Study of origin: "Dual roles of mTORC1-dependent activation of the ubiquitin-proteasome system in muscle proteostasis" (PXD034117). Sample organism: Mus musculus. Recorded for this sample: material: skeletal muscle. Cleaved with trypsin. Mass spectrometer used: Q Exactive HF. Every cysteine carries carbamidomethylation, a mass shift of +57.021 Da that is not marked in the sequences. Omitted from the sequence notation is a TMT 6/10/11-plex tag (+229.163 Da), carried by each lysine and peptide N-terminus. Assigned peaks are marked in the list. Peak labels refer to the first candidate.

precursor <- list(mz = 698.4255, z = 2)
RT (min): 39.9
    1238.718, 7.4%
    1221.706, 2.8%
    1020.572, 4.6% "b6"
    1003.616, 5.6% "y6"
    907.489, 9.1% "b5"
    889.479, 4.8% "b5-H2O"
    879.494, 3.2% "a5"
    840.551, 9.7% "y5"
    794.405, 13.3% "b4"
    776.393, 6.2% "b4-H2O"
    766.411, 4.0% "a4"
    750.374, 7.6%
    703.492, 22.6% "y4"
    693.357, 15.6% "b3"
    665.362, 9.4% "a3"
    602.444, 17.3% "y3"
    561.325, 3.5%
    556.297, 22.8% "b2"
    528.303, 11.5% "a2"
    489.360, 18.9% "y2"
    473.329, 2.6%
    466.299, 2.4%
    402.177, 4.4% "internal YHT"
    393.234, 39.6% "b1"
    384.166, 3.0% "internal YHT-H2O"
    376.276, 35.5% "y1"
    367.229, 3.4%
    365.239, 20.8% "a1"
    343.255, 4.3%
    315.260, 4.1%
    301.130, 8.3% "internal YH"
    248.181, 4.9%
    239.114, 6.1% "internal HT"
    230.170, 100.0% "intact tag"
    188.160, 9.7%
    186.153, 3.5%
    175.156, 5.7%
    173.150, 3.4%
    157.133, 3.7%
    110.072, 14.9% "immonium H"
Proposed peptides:
1) YYHTLIK (0.99)
Modified residues: only the fixed ones
Theoretical neutral mass: 1394.8328 Da
Mass error: +2.6 ppm
Explained intensity: 86%
Cleavages seen: 6 of 6
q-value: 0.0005
Organism: Mus musculus
Observed mass: 1394.836 Da